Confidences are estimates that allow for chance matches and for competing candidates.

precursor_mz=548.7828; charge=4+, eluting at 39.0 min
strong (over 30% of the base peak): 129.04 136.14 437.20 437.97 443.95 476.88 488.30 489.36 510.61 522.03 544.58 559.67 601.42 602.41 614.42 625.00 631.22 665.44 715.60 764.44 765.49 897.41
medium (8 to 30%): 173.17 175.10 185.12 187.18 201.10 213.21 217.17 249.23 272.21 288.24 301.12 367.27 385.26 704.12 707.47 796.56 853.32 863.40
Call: HYDQNKEGNKDVYLSLLR, very high, 99%
Modifications: none; Explained intensity: 49%; Cleavages seen: 9 of 17; Neutral mass: 2191.102 Da
Ions assigned:
- y1, 175.10
- y2, 288.24
- y3++, 201.10
- y4, 488.30
- y5, 601.42
- y6, 764.44
- y7, 863.40
- y12++, 704.12
- b2, 301.12
- b11++, 665.44
- b11+++, 443.95
- b13++, 796.56
- b14++, 853.32
- b7-H2O, 897.41
- p-H2O++++, 544.58
- immonium Y, 136.14
- y4 isotope, 489.36
- y5 isotope, 602.41

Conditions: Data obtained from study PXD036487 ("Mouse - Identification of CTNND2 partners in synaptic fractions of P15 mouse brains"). The biological material was derived from Mus musculus. Conditions of this sample: strain: Swiss; material: brain synaptic membrane fraction; time: postnatal day 15. Protease for the digest: trypsin. Setup: Orbitrap Fusion, HCD. Fragment masses are of low resolution, good to about 0.5 m/z.